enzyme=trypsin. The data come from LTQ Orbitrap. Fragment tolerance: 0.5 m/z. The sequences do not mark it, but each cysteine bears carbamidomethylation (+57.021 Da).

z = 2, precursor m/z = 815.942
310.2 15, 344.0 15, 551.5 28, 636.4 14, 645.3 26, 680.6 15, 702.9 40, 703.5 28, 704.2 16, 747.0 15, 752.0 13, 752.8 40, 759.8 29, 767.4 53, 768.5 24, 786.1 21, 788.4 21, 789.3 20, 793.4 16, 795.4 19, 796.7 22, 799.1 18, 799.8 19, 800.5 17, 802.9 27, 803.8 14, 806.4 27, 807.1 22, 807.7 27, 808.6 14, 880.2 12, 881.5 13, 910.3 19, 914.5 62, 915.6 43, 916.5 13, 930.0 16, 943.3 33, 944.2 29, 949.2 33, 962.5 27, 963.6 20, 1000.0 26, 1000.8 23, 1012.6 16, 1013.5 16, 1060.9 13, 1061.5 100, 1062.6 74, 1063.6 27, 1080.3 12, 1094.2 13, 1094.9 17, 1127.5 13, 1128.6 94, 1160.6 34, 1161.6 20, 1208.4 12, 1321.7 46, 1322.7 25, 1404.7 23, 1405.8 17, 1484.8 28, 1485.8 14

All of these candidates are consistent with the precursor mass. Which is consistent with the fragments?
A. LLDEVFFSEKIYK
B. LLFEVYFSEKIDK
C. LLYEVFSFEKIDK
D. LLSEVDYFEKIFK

Selected: A, LLDEVFFSEKIYK. The b and y ions that match come to 15 for A, 5 for B, 6 for C and 4 for D.

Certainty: 99%
What each peak is: 310.2: y2, 551.5: y4, 645.3: y10 2+, 702.9: y11 2+, 767.4: y6, 768.5: y6 isotope, 807.1: precursor-H2O 2+, 914.5: y7, 915.6: y7 isotope, 1061.5: y8, 1062.6: y8 isotope, 1160.6: y9, 1161.6: y9 isotope, 1321.7: b11, 1322.7: b11 isotope, 1404.7: y11, 1405.8: y11 isotope, 1484.8: b12, 1485.8: b12 isotope